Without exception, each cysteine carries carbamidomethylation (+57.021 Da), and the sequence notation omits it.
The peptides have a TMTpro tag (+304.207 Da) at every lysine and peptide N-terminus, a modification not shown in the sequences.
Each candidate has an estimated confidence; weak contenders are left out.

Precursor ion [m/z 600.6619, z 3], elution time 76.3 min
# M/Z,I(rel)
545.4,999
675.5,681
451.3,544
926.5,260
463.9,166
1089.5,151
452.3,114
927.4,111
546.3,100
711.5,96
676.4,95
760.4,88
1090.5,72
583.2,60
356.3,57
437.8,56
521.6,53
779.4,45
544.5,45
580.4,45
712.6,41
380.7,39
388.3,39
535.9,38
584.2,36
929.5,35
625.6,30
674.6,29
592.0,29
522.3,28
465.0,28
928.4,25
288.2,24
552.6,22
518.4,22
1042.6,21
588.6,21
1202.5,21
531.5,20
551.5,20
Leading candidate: SEEEFYLFK
Probability correct: 0.99
Elemental formula: C73[13C]14H128N12[15N]4O24 | Theoretical neutral mass: 1798.9638 Da | Matched intensity: 79% | Cleavages seen: 5 of 8 | Source protein: Short-wave-sensitive opsin 1 (OPN1SW, P03999) | Protein positions: 2-10 | Taxon: Homo sapiens | Order not fixed by the main ion series: S1-E4
Assignments: y3^2 (356.3) | y4^2 (437.8) | y1 (451.3) | y1 isotope (452.3) | b5^2 (463.9) | b6^2 (545.4) | y2-H2O (580.4) | b8^2 (675.5) | y3 (711.5) | y3 isotope (712.6) | b4 (779.4) | b5 (926.5) | b5 isotope (927.4) | b6 (1089.5) | b6 isotope (1090.5) | b7 (1202.5)

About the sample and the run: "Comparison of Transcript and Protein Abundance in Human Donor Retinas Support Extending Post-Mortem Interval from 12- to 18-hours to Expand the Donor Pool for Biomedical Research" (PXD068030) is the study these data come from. Sample organism: Homo sapiens. The sample: material: retina (macular punch inferior to fovea); mixed in multiplex: post-mortem interval 12 h and 18 h, 7 donors; fraction: high pH fraction 26% acetonitrile. For digestion, trypsin was used. Setup: Orbitrap Eclipse, CID. Fragments were measured at unit resolution, so match them within 0.5 m/z.